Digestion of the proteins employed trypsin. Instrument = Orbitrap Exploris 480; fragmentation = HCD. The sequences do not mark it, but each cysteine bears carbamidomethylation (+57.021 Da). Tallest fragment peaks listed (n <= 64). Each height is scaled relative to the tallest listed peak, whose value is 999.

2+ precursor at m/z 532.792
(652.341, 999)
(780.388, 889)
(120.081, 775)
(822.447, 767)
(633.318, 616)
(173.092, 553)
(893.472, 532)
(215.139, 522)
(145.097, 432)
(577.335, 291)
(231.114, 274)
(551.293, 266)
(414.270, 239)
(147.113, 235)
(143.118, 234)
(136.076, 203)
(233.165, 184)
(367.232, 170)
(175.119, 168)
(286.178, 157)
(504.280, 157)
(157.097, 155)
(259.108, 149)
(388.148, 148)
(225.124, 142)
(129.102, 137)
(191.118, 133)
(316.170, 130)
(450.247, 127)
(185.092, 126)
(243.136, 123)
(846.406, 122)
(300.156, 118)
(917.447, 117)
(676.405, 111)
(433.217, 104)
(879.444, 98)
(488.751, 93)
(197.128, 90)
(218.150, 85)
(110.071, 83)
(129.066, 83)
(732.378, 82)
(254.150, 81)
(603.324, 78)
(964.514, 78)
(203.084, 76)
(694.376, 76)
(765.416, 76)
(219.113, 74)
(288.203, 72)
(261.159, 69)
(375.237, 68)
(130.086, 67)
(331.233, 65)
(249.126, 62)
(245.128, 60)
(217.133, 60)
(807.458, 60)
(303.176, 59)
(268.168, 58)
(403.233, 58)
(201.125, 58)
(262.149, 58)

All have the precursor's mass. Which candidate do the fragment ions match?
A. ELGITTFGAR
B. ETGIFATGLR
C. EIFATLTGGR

A, that is, ELGITTFGAR. The matched b and y ions number 9 for A, 2 for B and 3 for C.

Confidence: confident
Ion assignments: {"y_1": 175.12, "y_3": 303.18, "y_4": 450.25, "y_5": 551.29, "y_6": 652.34, "y_7": 765.42, "y_8": 822.45, "b_2": 243.14, "b_3": 300.16, "y_4-NH3": 433.22, "b_2-H2O": 225.12, "a_2": 215.14, "immonium F": 120.08}
Likely co-fragmented peptide: TALFEEISR [z=2] - b_2 173.09, y_2 262.15, b_3 286.18, y_3 375.24, y_4 504.28, y_5 633.32, y_6 780.39, y_7 893.47, y_8 964.51